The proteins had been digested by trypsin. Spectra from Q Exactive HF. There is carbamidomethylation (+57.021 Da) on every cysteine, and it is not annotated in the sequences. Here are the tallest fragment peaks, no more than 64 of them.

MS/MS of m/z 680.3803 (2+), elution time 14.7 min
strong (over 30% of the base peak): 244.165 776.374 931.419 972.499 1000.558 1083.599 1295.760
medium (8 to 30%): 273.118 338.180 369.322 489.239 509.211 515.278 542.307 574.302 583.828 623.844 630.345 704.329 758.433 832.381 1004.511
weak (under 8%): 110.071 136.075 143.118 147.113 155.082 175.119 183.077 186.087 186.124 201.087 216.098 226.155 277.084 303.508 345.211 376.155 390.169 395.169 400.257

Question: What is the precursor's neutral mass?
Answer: Computed: 1358.746 Da. Method: (m/z − 1.00728) × 2.

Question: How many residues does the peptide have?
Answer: 12 amino acid residues.

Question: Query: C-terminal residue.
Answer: K (lysine).

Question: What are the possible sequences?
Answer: IVM[+15.9949]ELKADVTPK
ID confidence: 99%

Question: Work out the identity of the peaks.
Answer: 147.11: y1, 226.16: y2-H2O, 244.17: y2, 345.21: y3, 376.16: int VM[+15.9949]E, 390.17: int M[+15.9949]EL, 489.24: b4, 542.31: y10-CH4SO++, 574.30: y10++, 623.84: y11++, 630.35: y6, 758.43: y7, 1000.56: y9, 1083.60: y10-CH4SO

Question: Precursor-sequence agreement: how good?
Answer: A theoretical m/z of 680.3812 puts the error at -1.4 ppm.

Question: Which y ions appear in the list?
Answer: y1, y2, y3, y6, y7, y9, y10 and y11.

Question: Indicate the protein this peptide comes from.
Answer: Peptidyl-prolyl cis-trans isomerase (CHLRE_13g588100v5, A8HUU9), residues 54 to 65.